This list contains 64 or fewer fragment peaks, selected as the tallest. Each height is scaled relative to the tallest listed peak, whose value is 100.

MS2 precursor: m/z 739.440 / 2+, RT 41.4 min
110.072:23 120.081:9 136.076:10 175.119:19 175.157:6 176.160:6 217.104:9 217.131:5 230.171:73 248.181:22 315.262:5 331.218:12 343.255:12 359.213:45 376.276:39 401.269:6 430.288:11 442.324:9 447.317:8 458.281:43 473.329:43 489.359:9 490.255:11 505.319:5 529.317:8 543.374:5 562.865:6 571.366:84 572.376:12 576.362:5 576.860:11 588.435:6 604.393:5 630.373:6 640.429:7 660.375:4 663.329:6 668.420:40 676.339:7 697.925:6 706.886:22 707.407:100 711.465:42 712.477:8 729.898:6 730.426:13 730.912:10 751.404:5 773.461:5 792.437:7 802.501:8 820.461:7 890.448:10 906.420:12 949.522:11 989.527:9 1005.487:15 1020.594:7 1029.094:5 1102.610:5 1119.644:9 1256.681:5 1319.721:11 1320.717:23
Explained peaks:
ion	m/z
y1	376.276
y2	489.359
y3	588.435
y7	1020.594
b1	359.213
b2	458.281
b3	529.317
b4	630.373
b6	890.448
b7	989.527
b8	1102.610
a1	331.218
a2	430.288
precursor-18(2+)	730.426
whole tag	230.171
ID: (+229.16)-EVATMEVLK(+229.16)
Confidence in the match: 99%
Also possible: none found
Chemical formula: C60[13C]8H118N12[15N]2O19S; Matched intensity: 29%; Neutral mass: 1476.865 Da

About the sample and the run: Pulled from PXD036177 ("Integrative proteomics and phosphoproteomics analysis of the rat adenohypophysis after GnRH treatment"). The origin of the sample is Rattus norvegicus. Sample conditions: material: adenohypophysis; multiplexed conditions: negative control and GnRH (gonadorelin) treated. Digestion enzyme: trypsin. Spectra were acquired by HCD fragmentation; the instrument was Q Exactive HF.